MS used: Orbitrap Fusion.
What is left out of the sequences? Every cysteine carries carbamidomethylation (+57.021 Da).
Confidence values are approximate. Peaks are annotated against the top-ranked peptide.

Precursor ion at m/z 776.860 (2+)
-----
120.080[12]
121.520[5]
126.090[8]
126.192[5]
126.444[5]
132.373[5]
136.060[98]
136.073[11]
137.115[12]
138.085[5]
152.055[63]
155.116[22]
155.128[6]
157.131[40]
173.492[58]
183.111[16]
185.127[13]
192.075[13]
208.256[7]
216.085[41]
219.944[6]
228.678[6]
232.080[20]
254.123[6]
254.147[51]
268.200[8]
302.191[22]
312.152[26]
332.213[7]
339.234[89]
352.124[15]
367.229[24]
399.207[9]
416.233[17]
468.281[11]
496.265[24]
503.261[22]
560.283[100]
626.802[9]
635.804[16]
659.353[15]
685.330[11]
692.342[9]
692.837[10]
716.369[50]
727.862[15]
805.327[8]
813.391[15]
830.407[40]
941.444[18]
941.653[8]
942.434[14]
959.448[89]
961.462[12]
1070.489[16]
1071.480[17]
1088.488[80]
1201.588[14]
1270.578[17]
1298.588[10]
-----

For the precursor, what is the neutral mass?
1551.705 Da; that is (m/z − 1.00728) times 2.

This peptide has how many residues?
Peptide length = 14 residues.

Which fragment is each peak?
imm F 120.080, y1-18 137.115, y1 155.128, a2 157.131, b2 185.127, b3-98 254.147, y2 302.191, b3 352.124, b4-98 367.229, y3-17 399.207, y3 416.233, b5-98 496.265, y4 503.261, y5 560.283, y12-98^2 635.804, y6 659.353, y13-98^2 692.342, y13-98^2 M+1 692.837, y7 716.369, precursor-98^2 727.862, y8-17 813.391, y8 830.407, y9-18 941.444, y9-17 942.434, y9 959.448, y10-18 1070.489, y10-17 1071.480, y10 1088.488, y11 1201.588, y12-98 1270.578

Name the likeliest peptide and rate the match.
#1 ALS[+79.9663]LEENGVGSNFK[+8.0142] - 99%

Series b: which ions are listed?
b2 and b3.